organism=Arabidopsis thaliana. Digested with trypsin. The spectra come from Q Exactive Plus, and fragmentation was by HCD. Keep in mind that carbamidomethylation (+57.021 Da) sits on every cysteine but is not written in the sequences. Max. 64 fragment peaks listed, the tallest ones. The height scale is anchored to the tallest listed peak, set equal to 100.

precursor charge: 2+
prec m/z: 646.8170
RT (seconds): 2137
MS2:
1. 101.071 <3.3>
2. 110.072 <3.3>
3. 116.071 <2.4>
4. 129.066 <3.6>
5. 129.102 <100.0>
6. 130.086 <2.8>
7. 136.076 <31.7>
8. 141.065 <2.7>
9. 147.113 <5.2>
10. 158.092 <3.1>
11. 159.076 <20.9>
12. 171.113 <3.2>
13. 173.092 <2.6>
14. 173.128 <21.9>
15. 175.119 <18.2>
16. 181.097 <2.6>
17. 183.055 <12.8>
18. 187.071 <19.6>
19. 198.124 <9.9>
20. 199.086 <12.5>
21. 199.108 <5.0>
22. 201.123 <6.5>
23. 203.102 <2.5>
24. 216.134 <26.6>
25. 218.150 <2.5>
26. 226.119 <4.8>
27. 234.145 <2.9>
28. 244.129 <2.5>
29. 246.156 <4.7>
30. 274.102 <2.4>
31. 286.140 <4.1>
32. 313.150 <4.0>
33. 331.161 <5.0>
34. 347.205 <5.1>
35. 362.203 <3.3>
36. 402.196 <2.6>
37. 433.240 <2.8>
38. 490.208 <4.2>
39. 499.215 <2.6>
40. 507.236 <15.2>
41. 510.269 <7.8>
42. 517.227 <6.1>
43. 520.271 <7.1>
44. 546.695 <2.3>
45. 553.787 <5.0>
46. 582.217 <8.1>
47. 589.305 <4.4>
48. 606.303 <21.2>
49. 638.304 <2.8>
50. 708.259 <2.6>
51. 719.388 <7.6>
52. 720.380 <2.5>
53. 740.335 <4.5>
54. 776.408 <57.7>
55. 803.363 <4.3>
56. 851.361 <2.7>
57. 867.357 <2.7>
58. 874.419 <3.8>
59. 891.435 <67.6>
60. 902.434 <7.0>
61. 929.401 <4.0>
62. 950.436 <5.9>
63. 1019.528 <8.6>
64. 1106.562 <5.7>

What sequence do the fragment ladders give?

From precursor m/z 646.8170 and charge 2+, the neutral mass comes to 1291.619 Da.

y series from the C-terminal end, starting value H2O + H+ (19.018):
y1 175.119: +156.101 = R
y2 246.156: +71.037 = A
y3 347.205: +101.049 = T
y4 507.236: +160.031 = C(+57.02)
y5 606.303: +99.067 = V
y6 719.388: +113.085 = L/I
y7 776.408: +57.020 = G
y8 891.435: +115.027 = D
y9 1019.528: +128.093 = K
y10 1106.562: +87.034 = S
What is left from the last y ion to MH+: 186.06 = possibly W, or A + D, or E + G

b series, reading in from the N-terminus, initial value a proton (1.007):
b? 187.071: +186.064 = possibly W, or A + D, or E + G
b? 274.102: +87.031 = S
b? 402.196: +128.094 = K
b? 517.227: +115.031 = D

Combined: {186.064}SKDGLVCTAR. These steps give only the mass of each gap. L stands for leucine or isoleucine, which have the same mass.

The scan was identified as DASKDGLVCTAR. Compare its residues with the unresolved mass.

The gap of 186.064 is DA, calculated 186.064.
Total: 1291.619 Da calculated, 1291.619 Da from the precursor.

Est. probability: 99%
Annotation: {"y1-NH3": 158.092, "a2": 159.076, "internal GL": 171.113, "internal TA": 173.092, "y1": 175.119, "b2": 187.071, "internal SK-H2O": 198.124, "internal SK": 216.134, "internal KD": 244.129, "y2": 246.156, "b3": 274.102, "internal DGL": 286.140, "internal SKD-H2O": 313.150, "internal SKD": 331.161, "y3": 347.205, "b4": 402.196, "y4-NH3": 490.208, "b5-H2O": 499.215, "y4": 507.236, "y9++": 510.269, "b5": 517.227, "y10++": 553.787, "y11++": 589.305, "y5": 606.303, "parent-NH3++": 638.304, "y6": 719.388, "y7": 776.408, "y8-NH3": 874.419, "y8": 891.435, "b9-NH3": 929.401, "y9": 1019.528, "y10": 1106.562}